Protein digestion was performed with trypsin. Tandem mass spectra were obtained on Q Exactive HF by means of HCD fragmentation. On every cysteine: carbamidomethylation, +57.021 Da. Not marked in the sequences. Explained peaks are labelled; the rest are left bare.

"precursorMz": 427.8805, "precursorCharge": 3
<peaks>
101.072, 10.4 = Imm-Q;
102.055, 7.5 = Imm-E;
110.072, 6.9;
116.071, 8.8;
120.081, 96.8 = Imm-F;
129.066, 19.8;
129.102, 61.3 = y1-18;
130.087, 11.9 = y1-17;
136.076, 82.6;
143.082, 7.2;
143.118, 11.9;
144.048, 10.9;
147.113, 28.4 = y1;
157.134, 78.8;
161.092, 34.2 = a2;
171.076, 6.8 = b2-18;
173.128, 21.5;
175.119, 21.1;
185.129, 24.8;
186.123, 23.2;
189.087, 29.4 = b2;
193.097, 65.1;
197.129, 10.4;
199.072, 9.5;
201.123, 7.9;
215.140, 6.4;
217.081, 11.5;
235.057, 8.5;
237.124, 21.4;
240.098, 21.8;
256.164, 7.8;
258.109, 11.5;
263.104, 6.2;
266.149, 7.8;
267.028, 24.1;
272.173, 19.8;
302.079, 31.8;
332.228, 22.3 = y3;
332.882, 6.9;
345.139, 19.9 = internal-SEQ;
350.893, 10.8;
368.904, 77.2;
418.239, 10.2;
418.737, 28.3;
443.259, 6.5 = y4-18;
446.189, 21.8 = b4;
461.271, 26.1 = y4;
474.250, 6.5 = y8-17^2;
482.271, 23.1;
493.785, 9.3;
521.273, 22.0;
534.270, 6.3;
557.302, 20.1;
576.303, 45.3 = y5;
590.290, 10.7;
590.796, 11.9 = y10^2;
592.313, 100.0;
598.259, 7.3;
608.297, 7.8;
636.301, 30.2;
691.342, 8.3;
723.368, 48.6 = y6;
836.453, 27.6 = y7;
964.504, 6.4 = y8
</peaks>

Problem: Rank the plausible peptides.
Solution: TSEQIFDEGKK
Assignment confidence: 99%

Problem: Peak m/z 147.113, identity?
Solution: At m/z 147.113 the ion is y1, which denotes the last residue (K), charge 1+.

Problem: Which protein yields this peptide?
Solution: Aldo/keto reductase (BSQ49_00980, A0A3Q8CL37, Liquorilactobacillus hordei), residues 247 to 257.

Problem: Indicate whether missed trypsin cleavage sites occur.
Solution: 1 left uncut: after K10.